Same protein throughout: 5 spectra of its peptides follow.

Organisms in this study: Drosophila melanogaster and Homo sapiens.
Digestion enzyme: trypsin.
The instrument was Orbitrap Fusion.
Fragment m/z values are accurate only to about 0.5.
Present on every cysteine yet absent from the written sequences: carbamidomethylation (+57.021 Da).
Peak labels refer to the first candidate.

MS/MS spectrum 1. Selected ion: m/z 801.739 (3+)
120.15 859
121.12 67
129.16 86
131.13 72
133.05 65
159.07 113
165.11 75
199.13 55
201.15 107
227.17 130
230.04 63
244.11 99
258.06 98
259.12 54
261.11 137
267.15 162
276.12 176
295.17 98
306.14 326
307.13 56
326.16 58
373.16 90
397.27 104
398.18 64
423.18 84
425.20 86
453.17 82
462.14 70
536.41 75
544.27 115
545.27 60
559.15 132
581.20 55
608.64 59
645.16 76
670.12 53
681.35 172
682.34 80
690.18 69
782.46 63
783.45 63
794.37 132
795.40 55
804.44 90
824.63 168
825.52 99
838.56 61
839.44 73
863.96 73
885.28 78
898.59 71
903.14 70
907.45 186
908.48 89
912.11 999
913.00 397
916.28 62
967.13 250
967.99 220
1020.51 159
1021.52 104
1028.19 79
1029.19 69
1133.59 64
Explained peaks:
ion	m/z
immonium F	120.15
b2	159.07
y3 2+	199.13
b4 2+	227.17
b3	306.14
y3	397.27
a4	425.20
b4	453.17
y4	544.27
b5	581.20
y5	681.35
y5 isotope	682.34
y13 2+	783.45
y6	794.37
y6 isotope	795.40
y7	907.45
y7 isotope	908.48
y15 2+	912.11
y16-H2O 2+	967.13
y8	1020.51
y8 isotope	1021.52
y9	1133.59
Sequence: SAFFQPCDGEMIILLHFHLK - high, 99%

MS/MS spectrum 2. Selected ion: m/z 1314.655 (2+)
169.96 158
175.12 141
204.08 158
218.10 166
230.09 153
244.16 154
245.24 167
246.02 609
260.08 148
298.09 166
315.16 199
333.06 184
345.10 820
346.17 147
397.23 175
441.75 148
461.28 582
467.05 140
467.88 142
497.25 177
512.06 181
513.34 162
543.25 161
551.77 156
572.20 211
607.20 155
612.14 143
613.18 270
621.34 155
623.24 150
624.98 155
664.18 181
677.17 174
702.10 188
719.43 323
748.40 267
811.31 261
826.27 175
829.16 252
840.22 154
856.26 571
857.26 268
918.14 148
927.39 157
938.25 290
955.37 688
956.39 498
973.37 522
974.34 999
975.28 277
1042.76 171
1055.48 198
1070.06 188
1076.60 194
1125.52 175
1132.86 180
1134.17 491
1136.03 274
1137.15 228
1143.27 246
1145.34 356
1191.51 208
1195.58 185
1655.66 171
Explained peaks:
ion	m/z
y2	204.08
a2	218.10
b2	246.02
y3-H2O	315.16
y3	333.06
b3	345.10
y4	461.28
y6	677.17
b6-NH3	702.10
b6	719.43
y7	748.40
b7	856.26
b7 isotope	857.26
a8	927.39
b8-NH3	938.25
b8	955.37
b8 isotope	956.39
y9	974.34
y9 isotope	975.28
b10	1125.52
b11-NH3	1195.58
Sequence: NMVFNLHVGISNLTNPEATDKEGK - high, 99%

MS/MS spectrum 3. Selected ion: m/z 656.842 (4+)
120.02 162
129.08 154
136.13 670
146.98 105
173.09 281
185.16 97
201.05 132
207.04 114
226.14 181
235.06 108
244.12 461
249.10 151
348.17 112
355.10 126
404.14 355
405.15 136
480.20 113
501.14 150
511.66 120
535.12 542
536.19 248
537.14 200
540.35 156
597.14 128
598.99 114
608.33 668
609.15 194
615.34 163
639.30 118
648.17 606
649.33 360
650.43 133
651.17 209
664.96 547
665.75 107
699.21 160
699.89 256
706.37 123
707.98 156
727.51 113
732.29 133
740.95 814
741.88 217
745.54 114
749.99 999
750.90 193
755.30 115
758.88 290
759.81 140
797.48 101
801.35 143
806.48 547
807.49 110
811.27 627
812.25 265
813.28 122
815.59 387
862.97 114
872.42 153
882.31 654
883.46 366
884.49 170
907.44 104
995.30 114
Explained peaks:
ion	m/z
immonium F	120.02
immonium Y	136.13
y1	146.98
a2	173.09
b2	201.05
y2	244.12
b4-H2O	355.10
y3	404.14
y3 isotope	405.15
b9 2+	501.14
y4	535.12
y4 isotope	536.19
b11 2+	608.33
y5	648.17
b12 2+	664.96
b13-H2O 2+	699.21
b20 3+	740.95
b14-H2O 2+	749.99
b14 2+	758.88
b15-H2O 2+	806.48
y6	811.27
b15 2+	815.59
b16-H2O 2+	862.97
y7	882.31
y7 isotope	883.46
b17 2+	907.44
y8	995.30
Sequence: SLTASKFEHVDISTIIAYLMCPK - high, 99%

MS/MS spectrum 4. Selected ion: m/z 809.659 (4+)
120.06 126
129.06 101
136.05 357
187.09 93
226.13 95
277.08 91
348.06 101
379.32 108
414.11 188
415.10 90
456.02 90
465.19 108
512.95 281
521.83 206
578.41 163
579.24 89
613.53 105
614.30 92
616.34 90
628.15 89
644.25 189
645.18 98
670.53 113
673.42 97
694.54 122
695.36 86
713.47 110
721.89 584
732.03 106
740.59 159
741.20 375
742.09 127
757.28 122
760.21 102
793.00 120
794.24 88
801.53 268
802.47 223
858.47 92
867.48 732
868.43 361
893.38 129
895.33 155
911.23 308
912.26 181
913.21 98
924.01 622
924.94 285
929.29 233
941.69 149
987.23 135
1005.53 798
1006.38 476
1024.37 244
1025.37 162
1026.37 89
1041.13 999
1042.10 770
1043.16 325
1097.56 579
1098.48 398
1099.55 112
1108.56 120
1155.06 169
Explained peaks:
ion	m/z
immonium Y	136.05
b2	277.08
y6 2+	379.32
b3	414.11
b8 2+	465.19
b9 2+	521.83
y15 3+	616.34
b5	628.15
y5	644.25
y5 isotope	645.18
y11 2+	673.42
y12 2+	721.89
b6	741.20
b6 isotope	742.09
y6	757.28
y14 2+	867.48
b8-H2O	911.23
b8-H2O isotope	912.26
y15 2+	924.01
b8	929.29
y24 3+	941.69
y25 3+	987.23
y16 2+	1005.53
y17 2+	1041.13
y18 2+	1097.56
Sequence: FEHVDISTIIAYLMCPKDESEINNIRK - high, 99%

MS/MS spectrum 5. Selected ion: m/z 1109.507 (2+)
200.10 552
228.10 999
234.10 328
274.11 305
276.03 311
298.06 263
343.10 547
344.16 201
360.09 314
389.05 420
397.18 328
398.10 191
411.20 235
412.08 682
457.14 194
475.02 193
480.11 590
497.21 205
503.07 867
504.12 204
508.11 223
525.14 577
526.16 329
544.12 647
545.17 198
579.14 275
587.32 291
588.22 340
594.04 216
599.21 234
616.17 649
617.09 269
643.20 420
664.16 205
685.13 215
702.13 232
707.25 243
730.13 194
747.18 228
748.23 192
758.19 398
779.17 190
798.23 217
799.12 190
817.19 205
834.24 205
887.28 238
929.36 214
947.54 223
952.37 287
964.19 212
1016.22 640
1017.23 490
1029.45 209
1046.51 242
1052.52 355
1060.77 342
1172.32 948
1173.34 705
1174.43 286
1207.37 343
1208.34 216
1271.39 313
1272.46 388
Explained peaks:
ion	m/z
a2	200.10
b2	228.10
y2	234.10
b3	343.10
y3	397.18
a4	475.02
b4	503.07
b4 isotope	504.12
y4	544.12
y4 isotope	545.17
a5	588.22
b5-NH3	599.21
b5	616.17
b5 isotope	617.09
y5	643.20
b6-NH3	730.13
b6	747.18
y6	758.19
b7-NH3	817.19
b7	834.24
y7	887.28
b8-H2O	929.36
y8	1016.22
y8 isotope	1017.23
b9-NH3	1029.45
b9	1046.51
y18 2+	1052.52
y10	1172.32
y10 isotope	1173.34
y11	1271.39
Sequence: NLDCIMSIVGVEEDVM[Oxidation]YSK - high, 99%

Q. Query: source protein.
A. FACT complex subunit spt16 (dre4, Q8IRG6, Drosophila melanogaster).

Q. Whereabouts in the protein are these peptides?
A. NLDCIMSIVGVEEDVMYSK (35-53), SLTASKFEHVDISTIIAYLMCPK (154-176), FEHVDISTIIAYLMCPKDESEINNIRK (160-186), NMVFNLHVGISNLTNPEATDKEGK (375-398), SAFFQPCDGEMIILLHFHLK (712-731).

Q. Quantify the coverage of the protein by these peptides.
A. In residues: 96 of 1083, or 9%.